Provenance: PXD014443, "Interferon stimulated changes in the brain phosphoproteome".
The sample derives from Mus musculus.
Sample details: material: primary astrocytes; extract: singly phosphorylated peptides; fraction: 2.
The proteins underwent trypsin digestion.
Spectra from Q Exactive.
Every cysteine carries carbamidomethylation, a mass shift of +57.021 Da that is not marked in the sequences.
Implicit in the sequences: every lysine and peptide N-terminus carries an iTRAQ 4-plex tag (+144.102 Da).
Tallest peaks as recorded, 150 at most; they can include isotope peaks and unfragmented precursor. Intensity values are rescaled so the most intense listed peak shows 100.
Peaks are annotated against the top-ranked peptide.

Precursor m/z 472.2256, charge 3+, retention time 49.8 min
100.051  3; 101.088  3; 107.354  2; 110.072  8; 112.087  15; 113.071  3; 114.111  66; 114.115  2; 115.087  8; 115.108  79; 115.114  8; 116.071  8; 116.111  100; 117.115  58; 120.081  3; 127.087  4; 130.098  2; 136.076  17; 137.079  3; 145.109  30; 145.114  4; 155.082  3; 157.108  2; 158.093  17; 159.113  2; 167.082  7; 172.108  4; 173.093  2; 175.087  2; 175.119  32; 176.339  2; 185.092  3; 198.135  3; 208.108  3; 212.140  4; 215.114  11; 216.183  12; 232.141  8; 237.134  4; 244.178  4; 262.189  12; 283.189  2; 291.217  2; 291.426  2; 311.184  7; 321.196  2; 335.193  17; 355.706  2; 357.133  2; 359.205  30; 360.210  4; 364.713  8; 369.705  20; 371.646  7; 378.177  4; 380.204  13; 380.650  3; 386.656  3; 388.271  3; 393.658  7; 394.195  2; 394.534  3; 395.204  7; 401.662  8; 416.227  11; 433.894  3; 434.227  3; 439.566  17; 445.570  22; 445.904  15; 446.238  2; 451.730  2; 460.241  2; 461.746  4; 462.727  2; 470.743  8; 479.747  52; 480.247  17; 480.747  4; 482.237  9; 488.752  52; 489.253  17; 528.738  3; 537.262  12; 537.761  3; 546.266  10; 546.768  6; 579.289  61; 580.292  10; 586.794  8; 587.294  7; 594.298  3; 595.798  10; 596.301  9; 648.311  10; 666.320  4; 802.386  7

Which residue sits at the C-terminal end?
It is arginine (R).

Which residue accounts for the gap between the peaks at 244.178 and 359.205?
The gap comes to 115.027. The residue that fits is aspartate (D), residue mass 115.027.

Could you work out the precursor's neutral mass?
1413.655 Da, from (m/z − 1.00728) × 3.

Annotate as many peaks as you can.
175.12 → y1 +R
232.14 → y2 +G
395.20 → y3 +Y
482.24 → y4 +S
579.29 → y5 +P
528.74 → y9 2+
244.18 → b1 +V
359.21 → b2 +D
416.23 → b3 +G
335.19 → b5 2+ +PR
157.11 → y1-H2O
158.09 → y1-NH3
215.11 → y2-NH3
378.18 → y3-NH3
648.31 → y6-H3PO4
479.75 → y9-H3PO4 2+
537.26 → y10-H3PO4 2+
369.71 → b6-H3PO4 2+
461.75 → b8-H3PO4 2+
216.18 → a1
439.57 → precursor-H3PO4 3+
127.09 → internal GP-CO
155.08 → internal GP
167.08 → internal PS-H2O
185.09 → internal PS
311.18 → internal GPR
112.09 → imm(R-NH3)
136.08 → imm(Y)
145.11 → tag ion
114.11 → tag reporter
114.12 → tag reporter
115.11 → tag reporter
115.11 → tag reporter
116.11 → tag reporter
117.12 → tag reporter
137.08 → imm(Y) M+1
360.21 → b2 M+1
480.25 → y9-H3PO4 2+ M+1
480.75 → y9-H3PO4 2+ M+2
537.76 → y10-H3PO4 2+ M+1
580.29 → y5 M+1

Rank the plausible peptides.
VDGPRS(+79.97)PSYGR
Match probability: 0.99
Lower-ranked matches: none in contention

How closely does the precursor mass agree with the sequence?
The m/z calculates to 472.2247, so the error is +1.8 ppm.

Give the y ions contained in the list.
y1, y2, y3, y4, y5 and y9.